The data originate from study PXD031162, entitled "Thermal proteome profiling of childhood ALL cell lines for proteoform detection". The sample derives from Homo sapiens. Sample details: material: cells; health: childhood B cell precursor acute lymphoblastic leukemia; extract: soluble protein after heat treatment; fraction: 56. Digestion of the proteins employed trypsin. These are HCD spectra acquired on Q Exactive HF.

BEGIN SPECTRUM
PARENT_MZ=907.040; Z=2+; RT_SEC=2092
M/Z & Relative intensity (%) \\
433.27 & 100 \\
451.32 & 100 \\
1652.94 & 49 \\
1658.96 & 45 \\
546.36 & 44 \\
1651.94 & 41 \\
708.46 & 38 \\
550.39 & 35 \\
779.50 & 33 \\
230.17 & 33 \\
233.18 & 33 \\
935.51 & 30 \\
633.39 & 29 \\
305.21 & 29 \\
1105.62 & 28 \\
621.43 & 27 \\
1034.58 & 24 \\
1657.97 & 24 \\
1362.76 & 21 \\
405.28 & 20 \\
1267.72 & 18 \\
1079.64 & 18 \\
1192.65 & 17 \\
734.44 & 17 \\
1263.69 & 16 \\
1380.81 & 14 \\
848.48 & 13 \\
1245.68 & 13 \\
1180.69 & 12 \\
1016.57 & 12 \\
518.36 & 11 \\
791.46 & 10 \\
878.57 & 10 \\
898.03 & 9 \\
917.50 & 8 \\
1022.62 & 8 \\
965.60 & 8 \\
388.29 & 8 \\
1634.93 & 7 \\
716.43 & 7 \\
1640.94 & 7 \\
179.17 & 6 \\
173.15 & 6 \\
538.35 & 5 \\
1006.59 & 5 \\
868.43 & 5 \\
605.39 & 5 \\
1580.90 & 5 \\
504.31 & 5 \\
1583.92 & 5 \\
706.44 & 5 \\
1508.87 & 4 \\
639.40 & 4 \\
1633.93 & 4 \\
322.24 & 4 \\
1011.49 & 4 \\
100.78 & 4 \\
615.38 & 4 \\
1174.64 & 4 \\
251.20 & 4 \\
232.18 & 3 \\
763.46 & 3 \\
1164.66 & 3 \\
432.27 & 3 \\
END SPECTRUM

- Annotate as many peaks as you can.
  451.32 y1, 550.39 y2, 621.43 y3, 708.46 y4, 779.50 y5, 878.57 y6, 965.60 y7, 1022.62 y8, 1079.64 y9, 1180.69 y10, 1267.72 y11, 1380.81 y12, 433.27 b1, 546.36 b2, 633.39 b3, 734.44 b4, 791.46 b5, 848.48 b6, 935.51 b7, 1034.58 b8, 1105.62 b9, 1192.65 b10, 1263.69 b11, 1362.76 b12, 615.38 b3-H2O, 716.43 b4-H2O, 917.50 b7-H2O, 1016.57 b8-H2O, 1174.64 b10-H2O, 1245.68 b11-H2O, 405.28 a1, 518.36 a2, 605.39 a3, 706.44 a4, 763.46 a5, 1006.59 a8, 1164.66 a10, 898.03 precursor-H2O²⁺, 305.21 tag ion

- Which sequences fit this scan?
  (tmtpro)-QLSTGGSVASAVK(tmtpro)
Posterior probability: 99%
Competing matches: nothing close

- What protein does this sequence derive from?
  Histone deacetylase 1 (HDAC1, Q13547), residues 111 to 123.